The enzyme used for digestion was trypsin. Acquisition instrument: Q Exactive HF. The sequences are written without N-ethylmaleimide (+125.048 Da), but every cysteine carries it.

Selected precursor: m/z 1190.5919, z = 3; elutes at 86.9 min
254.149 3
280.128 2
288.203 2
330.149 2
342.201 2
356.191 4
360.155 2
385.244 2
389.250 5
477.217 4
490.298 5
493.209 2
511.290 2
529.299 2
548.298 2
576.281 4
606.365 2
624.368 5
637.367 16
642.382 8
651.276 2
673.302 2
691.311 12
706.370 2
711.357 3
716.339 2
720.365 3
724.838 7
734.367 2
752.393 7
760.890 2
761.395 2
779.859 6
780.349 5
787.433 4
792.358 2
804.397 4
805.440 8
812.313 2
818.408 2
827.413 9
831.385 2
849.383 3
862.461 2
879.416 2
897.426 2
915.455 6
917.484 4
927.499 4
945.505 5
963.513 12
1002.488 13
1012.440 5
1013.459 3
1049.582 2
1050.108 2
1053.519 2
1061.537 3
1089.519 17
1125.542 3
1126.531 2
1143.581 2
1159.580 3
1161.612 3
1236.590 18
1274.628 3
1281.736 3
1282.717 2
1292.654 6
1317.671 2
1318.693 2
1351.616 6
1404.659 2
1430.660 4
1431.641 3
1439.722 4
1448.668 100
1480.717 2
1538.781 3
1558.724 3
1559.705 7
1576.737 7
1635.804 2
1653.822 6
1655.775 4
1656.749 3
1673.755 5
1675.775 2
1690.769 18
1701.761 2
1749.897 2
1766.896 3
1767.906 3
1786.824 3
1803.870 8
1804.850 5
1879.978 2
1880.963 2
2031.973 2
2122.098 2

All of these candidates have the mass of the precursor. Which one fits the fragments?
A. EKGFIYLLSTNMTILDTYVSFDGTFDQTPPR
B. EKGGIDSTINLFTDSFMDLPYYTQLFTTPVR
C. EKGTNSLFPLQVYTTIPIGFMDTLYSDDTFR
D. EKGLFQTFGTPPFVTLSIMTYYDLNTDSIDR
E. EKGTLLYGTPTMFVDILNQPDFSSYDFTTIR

Option: E; peptide: EKGTLLYGTPTMFVDILNQPDFSSYDFTTIR. How many b and y ions match? 0 for A, 0 for B, 1 for C, 0 for D and 31 for E.

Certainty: very strong
Explained peaks: y12 at 1448.668 | y14 at 1690.769 | y10 at 1236.590 | y9 at 1089.519 | y5 at 637.367 | y8 at 1002.488 | b9 at 963.513 | int. PTMFVD at 691.311 | b15²⁺ at 827.413 | b7 at 805.440 | b6 at 642.382 | y13-NH3 at 1559.705 | y12²⁺ at 724.838 | y13 at 1576.737 | y6 at 752.393 | y11 at 1351.616 | b15 at 1653.822 | y13-H2O²⁺ at 779.859 | y7 at 915.455 | b12 at 1292.654 | y4 at 490.298 | y3 at 389.250 | y14-NH3 at 1673.755 | b6-H2O at 624.368 | y13-NH3²⁺ at 780.349 | b9-H2O at 945.505 | b7-H2O at 787.433 | int. PTMF at 477.217 | y12-H2O at 1430.660 | b13 at 1439.722 | int. PTMFV at 576.281 | int. LNQ at 356.191 | b16+i at 1767.906 | b13-H2O²⁺ at 711.357 | b11 at 1161.612 | y12-NH3 at 1431.641 | y15-NH3 at 1786.824 | b14 at 1538.781 | b16 at 1766.896 | b19²⁺ at 1061.537 | y13-H2O at 1558.724 | b13²⁺ at 720.365 | y2 at 288.203 | b5-H2O at 511.290 | y17 at 2031.973 | int. PTM at 330.149 | b8 at 862.461 | int. PDF at 360.155 | b5 at 529.299 | b15-H2O at 1635.804 | b15-H2O²⁺ at 818.408 | int. GTLL at 385.244 | int. DIL at 342.201 | int. MFVD at 493.209 | b14-H2O²⁺+i at 761.395 | b17 at 1879.978 | b19 at 2122.098 | b14-H2O²⁺ at 760.890